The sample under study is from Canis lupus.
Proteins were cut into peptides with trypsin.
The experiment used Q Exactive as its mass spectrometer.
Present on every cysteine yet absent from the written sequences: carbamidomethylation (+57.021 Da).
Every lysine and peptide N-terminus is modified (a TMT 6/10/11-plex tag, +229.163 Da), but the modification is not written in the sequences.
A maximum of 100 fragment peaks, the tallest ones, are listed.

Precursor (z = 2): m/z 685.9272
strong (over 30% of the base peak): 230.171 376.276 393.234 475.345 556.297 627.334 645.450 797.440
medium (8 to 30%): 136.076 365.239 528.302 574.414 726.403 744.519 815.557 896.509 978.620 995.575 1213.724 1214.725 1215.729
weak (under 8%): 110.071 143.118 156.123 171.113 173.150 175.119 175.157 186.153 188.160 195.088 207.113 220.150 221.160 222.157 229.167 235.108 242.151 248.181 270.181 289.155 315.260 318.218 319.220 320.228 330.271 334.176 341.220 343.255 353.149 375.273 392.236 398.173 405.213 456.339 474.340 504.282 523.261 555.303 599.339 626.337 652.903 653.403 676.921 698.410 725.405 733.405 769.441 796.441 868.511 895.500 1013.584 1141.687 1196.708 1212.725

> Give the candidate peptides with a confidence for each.
* YYAVAVVK, near certain, 99%

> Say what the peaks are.
| m/z | ion |
|---|---|
| 136.076 | imm. Y |
| 143.118 | internal AV-28 |
| 171.113 | internal AV |
| 207.113 | internal YA-28 |
| 230.171 | cleaved tag |
| 235.108 | internal YA |
| 242.151 | internal AVA |
| 270.181 | internal VAV |
| 334.176 | internal YAV |
| 341.220 | internal AVAV |
| 365.239 | a1 |
| 376.276 | y1 |
| 393.234 | b1 |
| 405.213 | internal YAVA |
| 475.345 | y2 |
| 528.302 | a2 |
| 556.297 | b2 |
| 574.414 | y3 |
| 599.339 | a3 |
| 627.334 | b3 |
| 645.450 | y4 |
| 676.921 | precursor-18^2 |
| 698.410 | a4 |
| 726.403 | b4 |
| 744.519 | y5 |
| 769.441 | a5 |
| 797.440 | b5 |
| 815.557 | y6 |
| 868.511 | a6 |
| 896.509 | b6 |
| 978.620 | y7 |
| 995.575 | b7 |

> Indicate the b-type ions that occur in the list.
b1, b2, b3, b4, b5, b6 and b7.

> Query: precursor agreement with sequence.
Theoretical m/z = 685.9260, thus error = +1.7 ppm.

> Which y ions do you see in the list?
y1, y2, y3, y4, y5, y6 and y7.

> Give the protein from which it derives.
Serotransferrin (TF, Q29443, Bos taurus), residues 113 to 120 (shared; other genes: 5).